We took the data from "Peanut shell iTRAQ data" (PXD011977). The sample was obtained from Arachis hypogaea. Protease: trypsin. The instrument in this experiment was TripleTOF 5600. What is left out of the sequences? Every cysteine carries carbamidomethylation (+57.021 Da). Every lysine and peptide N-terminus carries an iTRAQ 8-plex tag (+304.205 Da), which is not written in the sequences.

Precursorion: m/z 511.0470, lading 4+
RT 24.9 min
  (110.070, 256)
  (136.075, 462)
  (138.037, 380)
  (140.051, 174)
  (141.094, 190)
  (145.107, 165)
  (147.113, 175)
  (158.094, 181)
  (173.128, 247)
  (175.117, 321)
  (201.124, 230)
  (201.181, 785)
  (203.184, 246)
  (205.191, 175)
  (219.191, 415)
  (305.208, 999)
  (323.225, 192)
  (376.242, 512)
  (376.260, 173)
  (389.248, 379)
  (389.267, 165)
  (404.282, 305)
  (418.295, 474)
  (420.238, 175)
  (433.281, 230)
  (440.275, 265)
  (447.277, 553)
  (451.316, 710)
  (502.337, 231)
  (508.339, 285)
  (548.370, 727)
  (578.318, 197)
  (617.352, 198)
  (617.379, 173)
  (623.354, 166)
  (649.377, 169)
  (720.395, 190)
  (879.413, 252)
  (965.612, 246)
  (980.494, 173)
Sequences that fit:
1. IKNEIDPSLTFR: very likely
Mods: only the fixed ones
Elemental formula: C78[13C]14H153N23[15N]2O26
Monoisotopic mass: 2040.1829 Da
Precursor mass error: -11.7 ppm
Intensity explained: 11%
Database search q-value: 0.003
Precursor neutral mass: 2040.159 Da
Order not fixed by the main ion series: K2-D6, S8-F11
Fragment matches: 158.094 y1-NH3, 175.117 y1, 418.295 b1, 623.354 y5, 720.395 y6